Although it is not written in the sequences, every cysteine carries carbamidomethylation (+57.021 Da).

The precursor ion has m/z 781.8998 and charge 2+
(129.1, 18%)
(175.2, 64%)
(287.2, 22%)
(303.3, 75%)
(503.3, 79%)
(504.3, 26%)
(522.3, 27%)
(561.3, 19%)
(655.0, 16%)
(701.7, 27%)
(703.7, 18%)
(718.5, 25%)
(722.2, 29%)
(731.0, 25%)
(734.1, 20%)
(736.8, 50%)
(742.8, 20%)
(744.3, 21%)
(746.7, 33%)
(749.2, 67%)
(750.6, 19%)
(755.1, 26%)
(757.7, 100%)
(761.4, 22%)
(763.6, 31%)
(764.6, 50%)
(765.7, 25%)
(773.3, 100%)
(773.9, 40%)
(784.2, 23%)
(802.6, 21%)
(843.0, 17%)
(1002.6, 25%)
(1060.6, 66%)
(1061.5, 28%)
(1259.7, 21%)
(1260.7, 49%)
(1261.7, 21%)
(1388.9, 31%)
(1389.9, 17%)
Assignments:
- y1 +R, 175.2
- y2 +K, 303.3
- y4 +AE, 503.3
- y7 +ALD, 802.6
- y9 +AE, 1002.6
- y11 +QE, 1259.7
- b4, 561.3
- b6 +AE, 761.4
- b9 +ALD, 1060.6
- b11 +AE, 1260.7
- b12 +K, 1388.9
- b2-NH3, 287.2
- precursor-H2O²⁺, 773.3
- y4 iso1, 504.3
- b9 iso1, 1061.5
- b11 iso1, 1261.7
- b12 iso1, 1389.9
Rank 1: FRQEAEALDAEKR - near certain
Mods: none; Chemical formula: C66H107N21O23; Monoisotopic mass: 1561.7849 Da; Bond coverage: 6 of 12; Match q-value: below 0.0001; Protein match: Kelch repeat and K+ channel tetramerisation domain containing protein (TGME49_262150, S8F4L7); Taxon: Toxoplasma gondii; Observed mass: 1561.785 Da; Order taken from the database: F1-R2, Q3-E4, A5-E6, A7-D9, A10-E11

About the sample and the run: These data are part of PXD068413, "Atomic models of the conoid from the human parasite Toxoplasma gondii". In terms of species, the sample is from Toxoplasma gondii. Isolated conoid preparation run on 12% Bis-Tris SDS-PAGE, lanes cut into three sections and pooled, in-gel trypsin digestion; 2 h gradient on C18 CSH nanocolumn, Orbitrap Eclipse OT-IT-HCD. Digestion protease: trypsin. Which instrument? Orbitrap Eclipse. MS2 resolution: low (0.5 m/z tolerance).